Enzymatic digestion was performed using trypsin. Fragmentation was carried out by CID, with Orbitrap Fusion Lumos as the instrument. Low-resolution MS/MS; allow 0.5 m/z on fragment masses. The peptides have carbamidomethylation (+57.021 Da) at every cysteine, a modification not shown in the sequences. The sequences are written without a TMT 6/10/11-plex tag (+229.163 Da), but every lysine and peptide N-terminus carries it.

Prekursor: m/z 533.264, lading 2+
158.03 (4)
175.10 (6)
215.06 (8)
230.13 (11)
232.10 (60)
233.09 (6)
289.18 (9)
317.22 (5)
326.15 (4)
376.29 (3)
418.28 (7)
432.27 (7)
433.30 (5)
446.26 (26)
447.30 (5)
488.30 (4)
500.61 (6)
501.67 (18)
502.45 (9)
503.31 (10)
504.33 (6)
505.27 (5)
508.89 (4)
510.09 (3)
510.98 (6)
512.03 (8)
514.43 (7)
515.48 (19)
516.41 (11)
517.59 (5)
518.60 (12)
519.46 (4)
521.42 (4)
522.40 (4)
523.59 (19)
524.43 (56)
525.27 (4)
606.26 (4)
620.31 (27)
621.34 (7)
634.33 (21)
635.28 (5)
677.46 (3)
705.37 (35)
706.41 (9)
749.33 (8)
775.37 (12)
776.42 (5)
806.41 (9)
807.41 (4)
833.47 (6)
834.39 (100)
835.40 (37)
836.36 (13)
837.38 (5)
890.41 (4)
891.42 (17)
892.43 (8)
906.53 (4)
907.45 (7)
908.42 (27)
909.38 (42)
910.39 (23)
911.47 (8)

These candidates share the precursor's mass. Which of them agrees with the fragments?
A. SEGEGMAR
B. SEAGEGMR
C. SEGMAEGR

Option C. b and y ions with a match: 7 for A, 7 for B and 12 for C.

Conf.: near certain, 99%
Annotated peaks:
* 158.03 = y1-NH3
* 175.10 = y1
* 215.06 = y2-NH3
* 232.10 = y2
* 289.18 = a1
* 317.22 = b1
* 418.28 = a2
* 432.27 = y4
* 446.26 = b2
* 447.30 = b2 M+1
* 503.31 = b3
* 524.43 = prec-H2O^2+
* 620.31 = y6
* 621.34 = y6 M+1
* 634.33 = b4
* 635.28 = b4 M+1
* 705.37 = b5
* 706.41 = b5 M+1
* 749.33 = y7
* 806.41 = a6
* 834.39 = b6
* 835.40 = b6 M+1
* 891.42 = b7
* 892.43 = b7 M+1